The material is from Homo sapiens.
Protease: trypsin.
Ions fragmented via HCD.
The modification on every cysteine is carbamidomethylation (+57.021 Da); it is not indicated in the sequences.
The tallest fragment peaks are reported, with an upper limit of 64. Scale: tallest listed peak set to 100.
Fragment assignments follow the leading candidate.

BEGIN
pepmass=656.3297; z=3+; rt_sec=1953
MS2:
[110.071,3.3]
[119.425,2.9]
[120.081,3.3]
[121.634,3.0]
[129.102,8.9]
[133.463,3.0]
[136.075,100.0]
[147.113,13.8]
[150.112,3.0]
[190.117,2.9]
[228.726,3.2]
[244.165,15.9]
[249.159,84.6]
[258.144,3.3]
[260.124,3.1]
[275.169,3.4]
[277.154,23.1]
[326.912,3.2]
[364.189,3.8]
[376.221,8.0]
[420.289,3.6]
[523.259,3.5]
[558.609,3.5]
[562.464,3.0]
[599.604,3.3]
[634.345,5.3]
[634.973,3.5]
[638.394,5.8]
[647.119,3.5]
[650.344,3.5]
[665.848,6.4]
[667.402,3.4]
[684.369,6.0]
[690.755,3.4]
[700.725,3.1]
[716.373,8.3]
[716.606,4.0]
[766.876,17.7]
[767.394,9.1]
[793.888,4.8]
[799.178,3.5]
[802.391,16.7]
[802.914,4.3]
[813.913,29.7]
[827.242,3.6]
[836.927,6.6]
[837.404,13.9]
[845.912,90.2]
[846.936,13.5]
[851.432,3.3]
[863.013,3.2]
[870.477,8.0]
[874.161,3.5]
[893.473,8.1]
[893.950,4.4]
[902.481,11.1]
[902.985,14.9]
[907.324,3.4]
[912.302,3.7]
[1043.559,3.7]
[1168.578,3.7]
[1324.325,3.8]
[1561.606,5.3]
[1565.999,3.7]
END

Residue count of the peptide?
Length: 17 residues.

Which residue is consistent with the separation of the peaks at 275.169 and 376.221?
They sit 101.052 apart, and that matches threonine (T) (residue mass 101.048).

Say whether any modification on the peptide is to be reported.
Affirmative: oxidation on M14.

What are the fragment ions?
imm(Y) 136.075; y15 2+ 845.912; a2 249.159; y15-CH4SO 2+ 813.913; b2 277.154; y13 2+ 766.876; y14 2+ 802.391; y15-NH3 2+ 837.404; y1 147.113; y1-H2O 129.102; y3 376.221; y14-NH3 2+ 793.888; y16-NH3 2+ 893.950; b3 364.189; b11 1168.578; y4 523.259; y2 275.169; imm(F) 120.081; y2-NH3 258.144; int. SAT 260.124

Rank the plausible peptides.
YLSATTGFGRNYIM[Oxidation]TQK, probability 0.99

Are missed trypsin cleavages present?
Missed cleavages: 1; C-terminal to R10.

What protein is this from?
3-keto-steroid reductase/17-beta-hydroxysteroid dehydrogenase 7 (HSD17B7, P56937), residues 285 to 301.